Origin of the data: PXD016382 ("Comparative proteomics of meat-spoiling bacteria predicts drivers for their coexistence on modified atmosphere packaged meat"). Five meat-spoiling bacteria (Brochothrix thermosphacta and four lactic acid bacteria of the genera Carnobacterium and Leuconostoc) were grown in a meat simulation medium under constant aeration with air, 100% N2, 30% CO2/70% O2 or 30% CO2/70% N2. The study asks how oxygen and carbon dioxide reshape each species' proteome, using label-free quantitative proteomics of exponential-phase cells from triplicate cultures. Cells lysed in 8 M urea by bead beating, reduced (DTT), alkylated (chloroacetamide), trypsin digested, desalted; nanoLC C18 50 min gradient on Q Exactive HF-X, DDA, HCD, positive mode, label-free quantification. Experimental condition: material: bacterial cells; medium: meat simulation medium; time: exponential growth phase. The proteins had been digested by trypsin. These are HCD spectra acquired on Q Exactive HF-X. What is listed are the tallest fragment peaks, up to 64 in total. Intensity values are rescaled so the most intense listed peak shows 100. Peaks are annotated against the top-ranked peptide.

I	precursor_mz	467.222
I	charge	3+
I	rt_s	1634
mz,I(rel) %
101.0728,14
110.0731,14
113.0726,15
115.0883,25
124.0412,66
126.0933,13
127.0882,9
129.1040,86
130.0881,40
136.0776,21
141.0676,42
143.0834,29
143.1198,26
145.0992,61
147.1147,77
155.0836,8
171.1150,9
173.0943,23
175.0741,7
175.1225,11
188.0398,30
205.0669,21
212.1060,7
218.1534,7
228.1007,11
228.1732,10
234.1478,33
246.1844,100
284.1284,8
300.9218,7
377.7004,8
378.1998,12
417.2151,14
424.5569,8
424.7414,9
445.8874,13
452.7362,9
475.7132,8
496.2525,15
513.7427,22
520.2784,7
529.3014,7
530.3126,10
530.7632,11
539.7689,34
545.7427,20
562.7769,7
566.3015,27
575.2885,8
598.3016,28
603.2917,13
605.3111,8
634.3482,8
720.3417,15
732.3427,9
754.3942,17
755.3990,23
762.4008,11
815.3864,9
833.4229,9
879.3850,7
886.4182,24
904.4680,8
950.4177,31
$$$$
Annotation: 129.1040 -> y1-H2O; 130.0881 -> y1-NH3; 136.0776 -> Y immonium; 141.0676 -> b2-CH4SO; 147.1147 -> y1; 205.0669 -> b2; 212.1060 -> b3-CH4SO; 228.1732 -> y2-H2O; 246.1844 -> y2; 284.1284 -> internal PAD; 424.7414 -> y7(2+); 445.8874 -> prec-CH4SO(3+); 529.3014 -> y5; 562.7769 -> y9(2+); 566.3015 -> y10-CH4SO(2+); 598.3016 -> y10(2+)
Ranked matches:
1. GM[Oxidation]AM[Oxidation]EYRPADVK - firm, 99%
Modified residues: oxidation on M2 and oxidation on M4; Chemical formula: C58H94N16O20S2; Share of listed intensity explained: 39%; Order taken from the database: G1-M2, M4-E5, Y6-R7, P8-D10